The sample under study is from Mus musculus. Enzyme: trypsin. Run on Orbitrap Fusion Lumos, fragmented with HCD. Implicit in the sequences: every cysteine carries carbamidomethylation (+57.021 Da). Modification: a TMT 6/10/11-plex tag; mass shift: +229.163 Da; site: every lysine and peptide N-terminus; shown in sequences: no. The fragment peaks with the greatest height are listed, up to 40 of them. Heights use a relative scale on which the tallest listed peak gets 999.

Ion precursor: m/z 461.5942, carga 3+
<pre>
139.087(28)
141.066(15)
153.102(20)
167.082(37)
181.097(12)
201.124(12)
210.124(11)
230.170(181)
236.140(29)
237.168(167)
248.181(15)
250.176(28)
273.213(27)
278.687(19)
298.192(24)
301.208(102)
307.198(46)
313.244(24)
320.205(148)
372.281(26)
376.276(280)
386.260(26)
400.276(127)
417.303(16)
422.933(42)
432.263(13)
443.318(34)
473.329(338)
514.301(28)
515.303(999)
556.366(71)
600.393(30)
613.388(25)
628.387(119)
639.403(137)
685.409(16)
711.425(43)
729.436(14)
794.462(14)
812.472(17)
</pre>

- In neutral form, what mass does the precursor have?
  1381.761 Da [(m/z − 1.00728) × 3].

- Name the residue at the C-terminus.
  Lysine, written K.

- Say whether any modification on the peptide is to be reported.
  Yes, report phosphorylation on T6.

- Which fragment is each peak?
  230.170,cleaved tag
237.168,y2^2+
273.213,a1
278.687,y3-H3PO4^2+
301.208,b1
372.281,a2
376.276,y1
400.276,b2
473.329,y2
515.303,b3
556.366,y3-H3PO4
600.393,a4
628.387,b4
711.425,b5-H2O
729.436,b5
812.472,b6-H3PO4

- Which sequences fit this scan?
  {"AVDITT[Phospho]PK": "very high"}

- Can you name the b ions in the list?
  b1, b2, b3, b4 and b5.